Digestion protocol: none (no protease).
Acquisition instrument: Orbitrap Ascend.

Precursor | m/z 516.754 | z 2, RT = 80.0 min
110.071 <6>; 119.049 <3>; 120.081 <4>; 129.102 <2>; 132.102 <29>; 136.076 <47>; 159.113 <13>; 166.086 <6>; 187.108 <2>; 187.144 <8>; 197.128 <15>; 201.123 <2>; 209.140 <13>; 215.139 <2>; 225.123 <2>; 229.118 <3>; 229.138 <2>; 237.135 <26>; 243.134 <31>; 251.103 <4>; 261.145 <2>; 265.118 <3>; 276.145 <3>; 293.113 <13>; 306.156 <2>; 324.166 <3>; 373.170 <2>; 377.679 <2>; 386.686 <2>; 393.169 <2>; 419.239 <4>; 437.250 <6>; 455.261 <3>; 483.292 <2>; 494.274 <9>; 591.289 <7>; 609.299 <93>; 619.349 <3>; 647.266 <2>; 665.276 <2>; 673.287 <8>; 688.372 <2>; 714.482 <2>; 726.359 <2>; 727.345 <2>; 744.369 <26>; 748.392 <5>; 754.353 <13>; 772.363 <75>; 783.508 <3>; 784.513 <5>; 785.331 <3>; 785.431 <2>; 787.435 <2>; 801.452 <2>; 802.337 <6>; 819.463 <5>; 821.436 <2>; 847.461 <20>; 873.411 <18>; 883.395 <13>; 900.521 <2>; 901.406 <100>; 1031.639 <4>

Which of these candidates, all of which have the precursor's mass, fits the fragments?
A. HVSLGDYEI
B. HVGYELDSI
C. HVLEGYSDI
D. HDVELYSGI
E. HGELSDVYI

Choose A, HVSLGDYEI. b and y ions matched: 10 for A, 3 for B, 3 for C, 2 for D and 2 for E.

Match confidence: 99%
Ion assignments: 901.406 b8, 609.299 b6, 772.363 b7, 136.076 imm Y, 243.134 y2-H2O, 132.102 y1, 237.135 b2, 744.369 a7, 873.411 a8, 209.140 a2, 159.113 int. VS-CO, 754.353 b7-H2O, 293.113 int. YE, 883.395 b8-H2O, 494.274 b5, 591.289 b6-H2O, 437.250 b4, 110.071 imm H, 419.239 b4-H2O, 324.166 b3, 265.118 int. YE-CO, 261.145 y2, 306.156 b3-H2O, 386.686 b7^2, 201.123 int. SL, 377.679 b7-H2O^2, 187.108 int. VS, 373.170 int. SLGD